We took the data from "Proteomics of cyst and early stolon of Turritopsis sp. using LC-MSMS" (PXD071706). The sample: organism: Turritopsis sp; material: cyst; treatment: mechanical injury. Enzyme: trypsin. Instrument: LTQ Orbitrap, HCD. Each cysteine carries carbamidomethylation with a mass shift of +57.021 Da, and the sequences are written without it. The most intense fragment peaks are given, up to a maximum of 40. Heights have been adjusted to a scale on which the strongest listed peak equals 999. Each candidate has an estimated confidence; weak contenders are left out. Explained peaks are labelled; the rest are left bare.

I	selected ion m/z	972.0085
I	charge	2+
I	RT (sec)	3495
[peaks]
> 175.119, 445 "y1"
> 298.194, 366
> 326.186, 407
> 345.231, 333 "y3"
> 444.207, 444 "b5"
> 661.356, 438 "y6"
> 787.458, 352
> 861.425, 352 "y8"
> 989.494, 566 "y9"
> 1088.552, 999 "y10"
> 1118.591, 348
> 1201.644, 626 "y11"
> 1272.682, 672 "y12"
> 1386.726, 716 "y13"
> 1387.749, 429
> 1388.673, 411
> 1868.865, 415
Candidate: ISGADINAIVQEAGMQAVR
Probability: 0.99
PTMs: none; Chemical formula: C81H139N25O28S; Calculated mass: 1941.9942 Da; Error: +4.2 ppm; Explained intensity: 67%; Bond coverage: 10 of 18; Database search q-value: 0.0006; Observed mass: 1942.002 Da; Order taken from the database: I1-D5, E12-A13, G14-Q16, A17-V18